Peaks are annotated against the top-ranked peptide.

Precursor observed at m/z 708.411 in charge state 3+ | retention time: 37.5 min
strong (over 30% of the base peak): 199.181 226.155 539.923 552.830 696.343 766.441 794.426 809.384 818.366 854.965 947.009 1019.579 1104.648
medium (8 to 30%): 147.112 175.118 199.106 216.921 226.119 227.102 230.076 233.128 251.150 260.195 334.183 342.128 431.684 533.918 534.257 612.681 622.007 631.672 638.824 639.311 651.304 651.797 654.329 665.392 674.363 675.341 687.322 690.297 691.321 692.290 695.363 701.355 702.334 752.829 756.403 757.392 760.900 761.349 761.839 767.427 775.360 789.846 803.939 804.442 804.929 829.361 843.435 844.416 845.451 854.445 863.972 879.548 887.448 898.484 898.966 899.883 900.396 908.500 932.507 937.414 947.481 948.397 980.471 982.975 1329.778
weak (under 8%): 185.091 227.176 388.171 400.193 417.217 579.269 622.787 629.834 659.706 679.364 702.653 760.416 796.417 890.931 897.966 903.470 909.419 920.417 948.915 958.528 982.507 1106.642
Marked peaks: y1 +K at 147.11, y2 +I at 260.20, y7 at 879.55, y9 +PQ at 1104.65, y9^2 at 552.83, y11 +PK at 1329.78, y11^2 at 665.39, b7 at 695.36, b8 +V at 794.43, b10 +PK at 1019.58, b16^2 at 863.97, b17^2 +H at 932.51, b6-NH3 at 579.27
Ranking:
1. NGNRGPVVPKPQLLQQHIK (very likely, 90%)
Mods: none; Calculated monoisotopic mass: 2122.2123 Da; Backbone bonds with an ion: 7 of 18; Precursor neutral mass: 2122.211 Da; Residues the ladder does not order: N1-V7, P9-K10, P11-Q12, L13-Q16

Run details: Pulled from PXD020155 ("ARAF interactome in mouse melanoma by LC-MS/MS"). Sample organism: Mus musculus. Conditions of this sample: strain: NRAS-mutated mouse melanoma cells; material: cultured melanoma cells; medium: HAM F-12 with 10% fetal bovine serum; extract: anti-ARAF immunoprecipitation, on-bead tryptic digest. Digestion was done with trypsin. MS2 spectra: HCD, acquired on Q Exactive HF-X.